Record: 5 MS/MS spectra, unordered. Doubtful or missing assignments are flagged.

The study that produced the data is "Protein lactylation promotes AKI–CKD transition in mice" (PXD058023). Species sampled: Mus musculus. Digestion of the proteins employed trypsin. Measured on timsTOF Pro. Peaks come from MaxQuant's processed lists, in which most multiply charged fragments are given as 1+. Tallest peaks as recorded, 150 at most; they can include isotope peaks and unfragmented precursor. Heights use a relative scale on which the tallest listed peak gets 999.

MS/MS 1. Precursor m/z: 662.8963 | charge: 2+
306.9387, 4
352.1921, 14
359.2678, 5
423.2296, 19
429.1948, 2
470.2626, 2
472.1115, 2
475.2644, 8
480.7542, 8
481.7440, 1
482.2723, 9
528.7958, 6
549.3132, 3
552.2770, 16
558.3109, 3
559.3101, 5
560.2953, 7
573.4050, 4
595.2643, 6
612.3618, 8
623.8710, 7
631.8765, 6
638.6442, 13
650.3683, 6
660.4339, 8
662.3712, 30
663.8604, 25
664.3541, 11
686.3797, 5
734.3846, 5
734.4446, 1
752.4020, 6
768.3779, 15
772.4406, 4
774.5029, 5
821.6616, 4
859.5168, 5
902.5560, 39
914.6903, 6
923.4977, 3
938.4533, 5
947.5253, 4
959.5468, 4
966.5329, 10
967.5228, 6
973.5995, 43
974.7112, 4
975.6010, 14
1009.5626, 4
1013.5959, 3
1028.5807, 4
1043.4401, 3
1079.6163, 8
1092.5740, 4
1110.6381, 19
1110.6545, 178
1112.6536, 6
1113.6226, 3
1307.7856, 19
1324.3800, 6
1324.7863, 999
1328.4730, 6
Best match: TIHAELSK[hydroxyisobutyryl]LVK [35%]
Annotated peaks: parent at 1324.79; y9 at 1110.65; y8 at 973.60; y7 at 902.56; b4 at 423.23; b5 at 552.28; b3 at 352.19; b8 at 966.53; b9 at 1079.62; y5 at 660.43; y10++ at 612.36; b7 at 752.40; y3 at 359.27; b7-H2O at 734.38; y4 at 573.41

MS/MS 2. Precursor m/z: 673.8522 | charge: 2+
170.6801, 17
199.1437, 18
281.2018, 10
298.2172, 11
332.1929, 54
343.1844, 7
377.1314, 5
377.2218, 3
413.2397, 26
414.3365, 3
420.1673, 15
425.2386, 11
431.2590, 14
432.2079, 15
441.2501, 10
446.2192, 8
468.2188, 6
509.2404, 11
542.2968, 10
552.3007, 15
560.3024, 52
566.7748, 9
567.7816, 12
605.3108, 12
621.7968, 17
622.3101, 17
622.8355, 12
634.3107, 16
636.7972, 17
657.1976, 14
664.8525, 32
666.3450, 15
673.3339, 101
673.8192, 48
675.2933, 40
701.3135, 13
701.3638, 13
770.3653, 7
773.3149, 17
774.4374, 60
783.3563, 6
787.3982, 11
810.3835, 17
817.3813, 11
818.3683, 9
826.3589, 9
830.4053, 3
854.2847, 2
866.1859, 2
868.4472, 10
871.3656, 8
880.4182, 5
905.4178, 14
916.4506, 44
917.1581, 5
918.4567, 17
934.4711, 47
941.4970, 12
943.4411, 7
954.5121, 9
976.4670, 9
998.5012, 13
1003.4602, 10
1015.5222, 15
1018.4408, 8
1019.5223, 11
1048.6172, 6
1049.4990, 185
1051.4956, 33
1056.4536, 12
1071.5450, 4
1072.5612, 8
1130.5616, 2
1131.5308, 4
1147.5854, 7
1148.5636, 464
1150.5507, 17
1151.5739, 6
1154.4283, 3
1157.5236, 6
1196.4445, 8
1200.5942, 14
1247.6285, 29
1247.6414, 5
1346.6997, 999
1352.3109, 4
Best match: VVVDC[Carbamidomethyl]K[hydroxyisobutyryl]EVGQK [90%]
Elemental formula: C57H99N15O20S; Precursor error: -1.0 ppm; Backbone bonds with an ion: 9 of 10; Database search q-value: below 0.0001; Residues the ladder does not order: G9-Q10
Annotated peaks: parent at 1346.70; y9 at 1148.56; y8 at 1049.50; y6 at 774.44; y3 at 332.19; y5 at 560.30; y7 at 934.47; b7 at 916.45; parent-H2O++ at 664.85; y10 at 1247.63; b4 at 413.24; b2 at 199.14; b8 at 1015.52; b10 at 1200.59; y4 at 431.26; b8-NH3 at 998.50; b3 at 298.22; b6 at 787.40; y5-H2O at 542.30; b6-NH3 at 770.37; y9-NH3 at 1131.53; y9-H2O at 1130.56

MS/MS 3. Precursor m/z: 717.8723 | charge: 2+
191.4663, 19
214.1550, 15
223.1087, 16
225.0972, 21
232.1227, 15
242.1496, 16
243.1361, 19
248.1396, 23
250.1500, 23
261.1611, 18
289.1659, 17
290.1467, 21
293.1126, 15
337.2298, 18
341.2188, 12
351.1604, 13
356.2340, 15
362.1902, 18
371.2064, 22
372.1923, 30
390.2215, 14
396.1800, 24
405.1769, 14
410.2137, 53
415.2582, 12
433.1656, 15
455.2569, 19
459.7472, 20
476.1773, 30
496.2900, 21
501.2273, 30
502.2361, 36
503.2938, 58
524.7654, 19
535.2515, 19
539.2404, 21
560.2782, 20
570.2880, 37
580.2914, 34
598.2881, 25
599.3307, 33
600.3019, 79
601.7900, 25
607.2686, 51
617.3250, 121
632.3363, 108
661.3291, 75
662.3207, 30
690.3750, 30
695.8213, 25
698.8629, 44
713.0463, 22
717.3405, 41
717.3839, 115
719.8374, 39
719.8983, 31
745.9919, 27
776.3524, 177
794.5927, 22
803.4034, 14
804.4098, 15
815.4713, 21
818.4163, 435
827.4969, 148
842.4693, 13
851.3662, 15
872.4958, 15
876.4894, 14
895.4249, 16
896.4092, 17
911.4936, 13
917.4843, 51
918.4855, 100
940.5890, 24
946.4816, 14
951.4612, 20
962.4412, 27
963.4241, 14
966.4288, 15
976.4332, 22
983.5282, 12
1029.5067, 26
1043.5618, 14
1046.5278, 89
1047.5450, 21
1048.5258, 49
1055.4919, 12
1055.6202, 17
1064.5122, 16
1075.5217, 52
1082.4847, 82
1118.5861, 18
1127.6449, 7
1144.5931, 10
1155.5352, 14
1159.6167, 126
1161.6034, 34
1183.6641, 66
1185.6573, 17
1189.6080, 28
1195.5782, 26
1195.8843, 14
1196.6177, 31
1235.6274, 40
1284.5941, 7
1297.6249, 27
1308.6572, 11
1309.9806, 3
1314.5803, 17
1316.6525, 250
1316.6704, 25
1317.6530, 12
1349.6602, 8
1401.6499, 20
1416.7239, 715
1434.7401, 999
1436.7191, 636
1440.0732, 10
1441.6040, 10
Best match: QFLEVWEK[hydroxyisobutyryl]NR [90%]
Elemental formula: C66H99N17O19; Precursor error: -0.2 ppm; Backbone bonds with an ion: 6 of 9; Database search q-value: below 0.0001; Residues the ladder does not order: Q1-F2, K8-R10
Annotated peaks: parent at 1434.74; y5 at 818.42; y8 at 1159.62; b5 at 617.33; y4 at 632.34; y7 at 1046.53; b5-NH3 at 600.30; y3 at 503.29; y6 at 917.48; b3-NH3 at 372.19; y7-NH3 at 1029.51; a2 at 248.14; b3-H2O at 371.21; b6 at 803.40

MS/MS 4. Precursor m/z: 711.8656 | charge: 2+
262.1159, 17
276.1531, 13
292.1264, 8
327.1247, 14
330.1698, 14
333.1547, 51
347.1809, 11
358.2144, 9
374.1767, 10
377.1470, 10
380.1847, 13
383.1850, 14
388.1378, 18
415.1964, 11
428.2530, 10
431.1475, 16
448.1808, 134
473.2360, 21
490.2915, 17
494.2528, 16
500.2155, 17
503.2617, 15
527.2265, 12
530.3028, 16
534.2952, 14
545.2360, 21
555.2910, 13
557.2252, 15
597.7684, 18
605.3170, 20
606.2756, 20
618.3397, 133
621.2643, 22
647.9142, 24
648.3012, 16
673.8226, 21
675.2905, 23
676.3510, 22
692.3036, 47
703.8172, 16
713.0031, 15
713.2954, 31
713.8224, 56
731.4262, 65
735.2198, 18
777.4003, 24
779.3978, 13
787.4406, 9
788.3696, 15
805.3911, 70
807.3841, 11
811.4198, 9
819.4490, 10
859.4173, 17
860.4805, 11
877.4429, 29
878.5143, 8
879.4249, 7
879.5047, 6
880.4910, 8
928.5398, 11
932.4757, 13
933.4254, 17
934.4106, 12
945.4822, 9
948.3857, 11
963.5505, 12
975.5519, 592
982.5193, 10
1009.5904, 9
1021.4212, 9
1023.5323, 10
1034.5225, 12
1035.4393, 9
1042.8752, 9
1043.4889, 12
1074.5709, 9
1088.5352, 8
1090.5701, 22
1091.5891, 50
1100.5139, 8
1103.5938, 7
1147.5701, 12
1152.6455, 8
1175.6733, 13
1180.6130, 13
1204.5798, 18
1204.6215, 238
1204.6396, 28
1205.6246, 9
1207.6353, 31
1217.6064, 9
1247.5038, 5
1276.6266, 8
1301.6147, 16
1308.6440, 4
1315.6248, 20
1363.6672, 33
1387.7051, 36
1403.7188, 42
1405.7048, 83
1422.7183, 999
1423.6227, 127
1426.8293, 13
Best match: AFNDPFIQK[hydroxyisobutyryl]EK [90%]
Elemental formula: C66H99N15O20; Precursor error: -1.7 ppm; Backbone bonds with an ion: 10 of 10; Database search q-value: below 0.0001; Residues the ladder does not order: none
Annotated peaks: parent at 1422.72; y7 at 975.55; y9 at 1204.62; b4 at 448.18; y4 at 618.34; b7 at 805.39; y5 at 731.43; b3 at 333.15; b6 at 692.30; b6-NH3 at 675.29; y10++ at 676.35; y8 at 1090.57; int. DPFI at 473.24; b5 at 545.24; int. FN at 262.12; y3 at 490.29; b4-NH3 at 431.15; b7-NH3 at 788.37; y2 at 276.15; b5-H2O at 527.23; b9 at 1147.57; y6-H2O at 860.48; int. FND at 377.15; int. PFI at 358.21; y9 iso1 at 1205.62; b10 at 1276.63

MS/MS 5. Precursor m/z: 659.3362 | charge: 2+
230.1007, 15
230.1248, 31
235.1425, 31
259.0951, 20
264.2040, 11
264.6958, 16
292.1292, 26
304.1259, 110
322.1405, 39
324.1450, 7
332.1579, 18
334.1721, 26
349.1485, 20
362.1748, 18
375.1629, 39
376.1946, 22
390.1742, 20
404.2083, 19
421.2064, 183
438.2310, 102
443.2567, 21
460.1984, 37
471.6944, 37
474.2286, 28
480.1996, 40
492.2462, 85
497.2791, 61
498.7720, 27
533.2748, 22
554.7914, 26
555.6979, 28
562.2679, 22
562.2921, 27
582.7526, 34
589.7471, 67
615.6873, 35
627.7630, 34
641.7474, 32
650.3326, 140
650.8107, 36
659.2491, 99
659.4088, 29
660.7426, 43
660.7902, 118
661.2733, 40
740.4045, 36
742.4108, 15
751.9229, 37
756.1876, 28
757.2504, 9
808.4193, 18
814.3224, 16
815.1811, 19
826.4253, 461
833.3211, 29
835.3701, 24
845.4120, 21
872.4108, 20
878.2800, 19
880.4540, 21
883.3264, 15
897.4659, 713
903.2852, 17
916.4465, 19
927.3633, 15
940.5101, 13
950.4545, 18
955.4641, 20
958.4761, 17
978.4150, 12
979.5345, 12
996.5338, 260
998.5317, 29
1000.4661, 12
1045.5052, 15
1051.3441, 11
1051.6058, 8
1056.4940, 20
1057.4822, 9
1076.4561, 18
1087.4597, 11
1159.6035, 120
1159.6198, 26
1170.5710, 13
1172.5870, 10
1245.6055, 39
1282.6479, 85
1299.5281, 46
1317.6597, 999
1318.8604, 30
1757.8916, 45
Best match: ASYVASTK[Lactyl]YQK [85%]
Elemental formula: C59H92N14O20; Precursor error: -2.6 ppm; Backbone bonds with an ion: 5 of 10; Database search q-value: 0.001; Residues the ladder does not order: A1-S2, S6-K8, Y9-K11
Annotated peaks: parent at 1317.66; y7 at 897.47; y6 at 826.43; y8 at 996.53; b4 at 421.21; parent-H2O++ at 650.33; y9 at 1159.60; b3-H2O at 304.13; y3 at 438.23; b5 at 492.25; b3 at 322.14; b5-H2O at 474.23; y8++ at 498.77; int. YQ at 292.13; b8 at 880.45; y6-H2O at 808.42